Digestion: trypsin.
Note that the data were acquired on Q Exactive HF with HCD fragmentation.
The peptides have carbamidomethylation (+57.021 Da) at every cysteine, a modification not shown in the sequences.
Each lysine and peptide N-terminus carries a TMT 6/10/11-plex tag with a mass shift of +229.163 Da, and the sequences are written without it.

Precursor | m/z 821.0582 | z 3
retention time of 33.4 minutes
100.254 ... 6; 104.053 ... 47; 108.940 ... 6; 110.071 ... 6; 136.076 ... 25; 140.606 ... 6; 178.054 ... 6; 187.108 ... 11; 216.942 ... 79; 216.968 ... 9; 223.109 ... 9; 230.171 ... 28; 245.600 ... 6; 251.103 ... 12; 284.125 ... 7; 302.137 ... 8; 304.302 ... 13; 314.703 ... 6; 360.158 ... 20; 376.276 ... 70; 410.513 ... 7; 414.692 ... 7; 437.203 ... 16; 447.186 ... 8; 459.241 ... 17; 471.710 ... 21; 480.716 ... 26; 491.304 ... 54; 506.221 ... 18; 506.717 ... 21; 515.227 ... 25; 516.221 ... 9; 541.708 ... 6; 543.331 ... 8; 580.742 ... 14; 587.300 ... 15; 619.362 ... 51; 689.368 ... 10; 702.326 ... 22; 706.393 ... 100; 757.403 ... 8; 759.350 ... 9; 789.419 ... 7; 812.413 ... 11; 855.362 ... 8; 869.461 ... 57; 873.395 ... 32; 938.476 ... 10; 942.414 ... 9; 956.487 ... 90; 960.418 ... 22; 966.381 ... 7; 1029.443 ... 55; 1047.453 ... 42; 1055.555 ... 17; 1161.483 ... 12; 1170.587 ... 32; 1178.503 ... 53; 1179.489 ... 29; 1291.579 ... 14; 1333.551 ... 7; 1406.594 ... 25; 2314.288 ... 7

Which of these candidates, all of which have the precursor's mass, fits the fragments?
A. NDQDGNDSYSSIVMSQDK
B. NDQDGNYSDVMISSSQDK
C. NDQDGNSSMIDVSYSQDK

The answer is C, NDQDGNSSMIDVSYSQDK.

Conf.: 99%
Fragment ions: 104.05 [Imm-M] | 136.08 [Imm-Y] | 187.11 [int. VS] | 223.11 [int. SY-CO] | 230.17 [tag ion] | 251.10 [int. SY] | 284.13 [int. DVS-H2O] | 302.14 [int. DVS] | 360.16 [int. MID] | 376.28 [y1] | 437.20 [int. VSYS] | 459.24 [b2] | 491.30 [y2] | 587.30 [b3] | 619.36 [y3] | 689.37 [y4-NH3] | 702.33 [b4] | 706.39 [y4] | 759.35 [b5] | 869.46 [y5] | 873.40 [b6] | 938.48 [y6-H2O] | 942.41 [b7-H2O] | 956.49 [y6] | 960.42 [b7] | 1029.44 [b8-H2O] | 1047.45 [b8] | 1055.56 [y7] | 1161.48 [b9-NH3] | 1170.59 [y8] | 1178.50 [b9] | 1291.58 [b10] | 1406.59 [b11]